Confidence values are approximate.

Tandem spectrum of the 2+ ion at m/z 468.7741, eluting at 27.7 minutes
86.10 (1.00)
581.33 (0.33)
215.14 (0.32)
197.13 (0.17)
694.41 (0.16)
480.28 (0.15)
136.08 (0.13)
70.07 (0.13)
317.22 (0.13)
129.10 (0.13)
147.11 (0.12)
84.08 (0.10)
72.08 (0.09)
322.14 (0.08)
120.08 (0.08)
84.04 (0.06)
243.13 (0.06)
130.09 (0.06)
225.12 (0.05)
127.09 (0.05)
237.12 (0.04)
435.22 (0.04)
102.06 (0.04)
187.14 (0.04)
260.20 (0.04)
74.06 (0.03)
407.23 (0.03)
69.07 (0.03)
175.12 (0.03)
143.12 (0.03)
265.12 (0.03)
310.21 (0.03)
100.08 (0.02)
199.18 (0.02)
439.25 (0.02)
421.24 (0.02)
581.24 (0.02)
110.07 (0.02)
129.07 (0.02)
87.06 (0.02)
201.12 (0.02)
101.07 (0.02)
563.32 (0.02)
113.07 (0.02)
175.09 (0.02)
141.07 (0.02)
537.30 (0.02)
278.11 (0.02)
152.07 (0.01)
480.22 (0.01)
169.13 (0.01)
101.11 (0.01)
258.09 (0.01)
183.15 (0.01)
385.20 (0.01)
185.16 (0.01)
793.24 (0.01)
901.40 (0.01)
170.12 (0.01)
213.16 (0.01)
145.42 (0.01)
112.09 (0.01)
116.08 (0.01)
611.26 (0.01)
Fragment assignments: y(1)+ = 147.11; y(2)+ = 260.20; y(3)+ = 317.22; y(4)+ = 480.28; y(5)+ = 581.33; y(6)+ = 694.41; b(2)+ = 243.13; y(1)-H2O+ = 129.10; y(1)-NH3+ = 130.09; y(5)-H2O+ = 563.32; b(2)-H2O+ = 225.12; b(4)-H2O+ = 439.25; a(1)+ = 102.06; a(2)+ = 215.14; int TY-CO = 237.12; int TY = 265.12; int TYG = 322.14; int ITYG = 435.22; imm. T = 74.06; imm. E-H2O = 84.04; imm. K-NH3 = 84.08; imm. L/I = 86.10; imm. K = 101.11; imm. Y = 136.08
Assignment: ELITYGLK (0.99)
Molecular formula: C44H73N9O13
Monoisotopic mass: 935.5328 Da
Share of listed intensity explained: 73%
Cleavages seen: 6 of 7
Protein: Hydroxylamine reductase (hcp, E6MEI8)
Location: 148-155
Neutral mass: 935.534 Da
Residues whose order the peaks leave open: E1-L2

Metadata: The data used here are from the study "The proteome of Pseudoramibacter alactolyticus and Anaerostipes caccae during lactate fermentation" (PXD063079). The study's record names Anaerostipes caccae and Pseudoramibacter alactolyticus. Sample conditions: material: cells; time: mid-exponential phase. Proteolysis was carried out with trypsin. The instrument in this experiment was Q Exactive; ions were fragmented by HCD.